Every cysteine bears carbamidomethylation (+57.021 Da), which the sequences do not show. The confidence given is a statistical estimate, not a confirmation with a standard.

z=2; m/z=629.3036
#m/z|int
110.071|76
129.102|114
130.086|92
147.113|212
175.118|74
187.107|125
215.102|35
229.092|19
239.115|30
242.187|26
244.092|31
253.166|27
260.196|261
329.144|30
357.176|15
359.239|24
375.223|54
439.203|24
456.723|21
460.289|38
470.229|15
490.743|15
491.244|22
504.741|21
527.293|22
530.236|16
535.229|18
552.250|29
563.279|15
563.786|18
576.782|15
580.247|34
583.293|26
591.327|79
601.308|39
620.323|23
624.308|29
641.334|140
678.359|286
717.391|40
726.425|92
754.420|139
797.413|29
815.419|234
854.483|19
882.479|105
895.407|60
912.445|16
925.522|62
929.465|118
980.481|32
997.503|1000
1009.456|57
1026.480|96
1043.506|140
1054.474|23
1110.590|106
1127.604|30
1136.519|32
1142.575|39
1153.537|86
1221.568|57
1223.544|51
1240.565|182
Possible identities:
1. DVNNHSMTAIR | 99%
Modified residues: none
Chemical formula: C50H84N18O18S
Theoretical neutral mass: 1256.5932 Da
Share of listed intensity explained: 30%
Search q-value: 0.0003
Observed mass: 1256.593 Da
Labelled peaks: [(175.118, "y1"), (359.239, "y3"), (460.289, "y4"), (591.327, "y5"), (678.359, "y6"), (815.419, "y7"), (929.465, "y8"), (1043.506, "y9"), (1142.575, "y10"), (215.102, "b2"), (329.144, "b3"), (580.247, "b5"), (797.413, "y7-18"), (456.723, "y8-17^2"), (1026.480, "y9-17"), (563.279, "y10-17^2"), (187.107, "a2"), (552.250, "a5"), (110.071, "imm(H)")]

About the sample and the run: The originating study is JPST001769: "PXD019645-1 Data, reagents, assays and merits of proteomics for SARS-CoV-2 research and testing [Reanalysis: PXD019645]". Enzyme: trypsin. Data acquired on Orbitrap Fusion Lumos.